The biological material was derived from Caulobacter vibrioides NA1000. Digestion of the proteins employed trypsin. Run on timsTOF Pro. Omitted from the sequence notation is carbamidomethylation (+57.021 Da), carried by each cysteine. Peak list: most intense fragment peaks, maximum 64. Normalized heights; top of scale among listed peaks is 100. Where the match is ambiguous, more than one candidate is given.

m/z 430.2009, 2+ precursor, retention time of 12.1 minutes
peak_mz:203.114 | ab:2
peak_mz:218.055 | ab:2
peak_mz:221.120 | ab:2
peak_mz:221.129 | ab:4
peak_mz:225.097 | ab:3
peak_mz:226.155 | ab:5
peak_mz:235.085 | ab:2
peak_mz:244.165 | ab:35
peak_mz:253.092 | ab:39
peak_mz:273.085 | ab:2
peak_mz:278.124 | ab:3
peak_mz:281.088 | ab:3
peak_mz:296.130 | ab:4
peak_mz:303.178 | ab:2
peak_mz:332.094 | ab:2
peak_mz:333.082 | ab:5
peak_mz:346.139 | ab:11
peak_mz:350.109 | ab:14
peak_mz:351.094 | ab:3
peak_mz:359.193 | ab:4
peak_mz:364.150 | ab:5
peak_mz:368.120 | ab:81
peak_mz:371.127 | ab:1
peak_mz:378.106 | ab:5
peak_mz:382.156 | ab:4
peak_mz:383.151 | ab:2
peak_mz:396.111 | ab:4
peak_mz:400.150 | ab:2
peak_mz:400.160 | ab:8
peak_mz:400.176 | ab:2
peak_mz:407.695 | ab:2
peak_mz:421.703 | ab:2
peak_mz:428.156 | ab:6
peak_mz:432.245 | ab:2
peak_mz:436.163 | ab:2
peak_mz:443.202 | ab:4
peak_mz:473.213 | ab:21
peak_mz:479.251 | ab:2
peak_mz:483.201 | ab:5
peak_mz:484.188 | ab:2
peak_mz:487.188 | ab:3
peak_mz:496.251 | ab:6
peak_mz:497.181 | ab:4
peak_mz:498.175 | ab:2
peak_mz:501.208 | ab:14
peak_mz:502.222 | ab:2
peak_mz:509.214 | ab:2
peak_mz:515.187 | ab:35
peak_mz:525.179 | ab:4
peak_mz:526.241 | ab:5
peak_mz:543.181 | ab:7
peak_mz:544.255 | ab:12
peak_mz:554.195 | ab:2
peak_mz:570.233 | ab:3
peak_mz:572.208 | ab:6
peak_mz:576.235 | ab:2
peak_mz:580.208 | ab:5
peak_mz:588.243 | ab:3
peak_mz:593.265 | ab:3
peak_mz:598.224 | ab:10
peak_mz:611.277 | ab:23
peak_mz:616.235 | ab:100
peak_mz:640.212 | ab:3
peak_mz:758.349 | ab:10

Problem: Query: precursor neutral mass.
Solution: First m/z − 1.00728, then × 2: 858.387 Da.

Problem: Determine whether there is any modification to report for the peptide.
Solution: No, there is none to report.

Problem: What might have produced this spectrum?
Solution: TFDHDPK (secure, 99%)

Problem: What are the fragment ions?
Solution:
221.129 → a2
226.155 → y2-18
244.165 → y2
346.139 → b3-18
359.193 → y3
364.150 → b3
368.120 → int DHD
400.160 → int FDH
473.213 → a4
483.201 → b4-18
496.251 → y4
501.208 → b4
515.187 → int FDHD
588.243 → a5
593.265 → y5-18
598.224 → b5-18
611.277 → y5
616.235 → b5
758.349 → y6

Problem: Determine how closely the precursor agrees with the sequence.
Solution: Computed m/z 430.2009, giving +0.1 ppm error.

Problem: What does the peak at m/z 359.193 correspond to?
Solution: m/z 359.193 is y3: the last 3 residues (DPK), charge 1+.